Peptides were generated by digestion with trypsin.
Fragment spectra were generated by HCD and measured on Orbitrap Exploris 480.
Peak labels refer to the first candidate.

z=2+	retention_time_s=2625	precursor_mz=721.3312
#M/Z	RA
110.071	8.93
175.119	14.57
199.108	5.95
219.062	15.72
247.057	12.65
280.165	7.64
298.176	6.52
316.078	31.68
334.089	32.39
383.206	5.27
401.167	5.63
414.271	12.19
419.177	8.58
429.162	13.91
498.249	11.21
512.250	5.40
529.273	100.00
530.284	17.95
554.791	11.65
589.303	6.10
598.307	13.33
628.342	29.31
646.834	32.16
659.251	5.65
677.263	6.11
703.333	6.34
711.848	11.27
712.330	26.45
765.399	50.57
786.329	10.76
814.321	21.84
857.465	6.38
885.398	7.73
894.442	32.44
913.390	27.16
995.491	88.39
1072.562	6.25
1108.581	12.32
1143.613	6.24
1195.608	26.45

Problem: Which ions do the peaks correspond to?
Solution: 175.119 (y1) | 529.273 (y4) | 628.342 (y5) | 765.399 (y6) | 383.206 (y6²⁺) | 894.442 (y7) | 995.491 (y8) | 498.249 (y8²⁺) | 1108.581 (y9) | 554.791 (y9²⁺) | 1195.608 (y10) | 598.307 (y10²⁺) | 646.834 (y11²⁺) | 247.057 (b2) | 334.089 (b3) | 677.263 (b6) | 814.321 (b7) | 913.390 (b8) | 512.250 (y4-NH3) | 589.303 (y10-H2O²⁺) | 316.078 (b3-H2O) | 429.162 (b4-H2O) | 659.251 (b6-H2O) | 219.062 (a2) | 786.329 (a7) | 885.398 (a8) | 712.330 (p-H2O²⁺) | 280.165 (internal PSI-H2O) | 298.176 (internal PSI) | 110.071 (H immonium)

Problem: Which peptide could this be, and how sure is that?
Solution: C[Methylthio]PSITEHVPQER (0.99)

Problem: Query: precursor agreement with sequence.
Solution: Using the theoretical m/z of 721.3318, one obtains an error of -0.8 ppm.

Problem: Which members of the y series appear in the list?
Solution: y1, y4, y5, y6, y7, y8, y9, y10 and y11.

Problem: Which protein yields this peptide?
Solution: Terpene cyclase/mutase family member (Lss, A6JKC8), residues 472 to 483.